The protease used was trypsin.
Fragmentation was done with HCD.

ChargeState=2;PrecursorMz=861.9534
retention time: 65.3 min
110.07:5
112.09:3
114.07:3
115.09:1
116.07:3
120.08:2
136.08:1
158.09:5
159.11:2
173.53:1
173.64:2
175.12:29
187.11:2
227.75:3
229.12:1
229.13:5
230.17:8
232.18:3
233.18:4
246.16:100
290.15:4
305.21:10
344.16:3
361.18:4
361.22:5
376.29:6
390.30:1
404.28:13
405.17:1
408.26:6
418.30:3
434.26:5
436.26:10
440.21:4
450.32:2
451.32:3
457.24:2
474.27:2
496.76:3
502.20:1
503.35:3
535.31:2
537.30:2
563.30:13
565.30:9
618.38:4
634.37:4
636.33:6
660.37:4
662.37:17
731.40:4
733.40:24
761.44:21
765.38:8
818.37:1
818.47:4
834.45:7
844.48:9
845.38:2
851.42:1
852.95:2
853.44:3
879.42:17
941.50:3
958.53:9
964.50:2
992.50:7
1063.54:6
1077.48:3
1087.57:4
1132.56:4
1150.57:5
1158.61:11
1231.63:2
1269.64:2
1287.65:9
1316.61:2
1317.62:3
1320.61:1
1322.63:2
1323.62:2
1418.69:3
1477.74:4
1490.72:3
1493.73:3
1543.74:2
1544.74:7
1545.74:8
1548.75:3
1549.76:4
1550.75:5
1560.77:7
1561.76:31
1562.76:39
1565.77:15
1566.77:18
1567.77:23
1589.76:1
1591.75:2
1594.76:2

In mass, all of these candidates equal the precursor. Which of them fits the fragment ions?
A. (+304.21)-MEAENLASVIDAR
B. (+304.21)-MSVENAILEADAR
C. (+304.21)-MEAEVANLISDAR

Pick A, (+304.21)-MEAENLASVIDAR. How many b and y ions match? 20 for A, 6 for B and 12 for C.

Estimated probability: 99%
Matched peaks: 112.09 = immonium R-NH3, 158.09 = y1-NH3, 159.11 = internal SV-CO, 175.12 = y1, 187.11 = internal SV, 229.12 = internal ID, 229.13 = y2-NH3, 246.16 = y2, 305.21 = intact tag, 344.16 = y3-NH3, 361.18 = y3, 408.26 = a1, 436.26 = b1, 457.24 = y4-NH3, 474.27 = y4, 537.30 = a2, 565.30 = b2, 636.33 = b3, 660.37 = y6, 731.40 = y7, 765.38 = b4, 844.48 = y8, 851.42 = a5, 852.95 = prec-H2O^2, 853.44 = prec-NH3^2, 879.42 = b5, 941.50 = y9-NH3, 958.53 = y9, 964.50 = a6, 992.50 = b6, 1063.54 = b7, 1087.57 = y10, 1132.56 = b8-H2O, 1150.57 = b8, 1158.61 = y11, 1231.63 = b9-H2O, 1269.64 = y12-H2O, 1287.65 = y12, 1477.74 = b11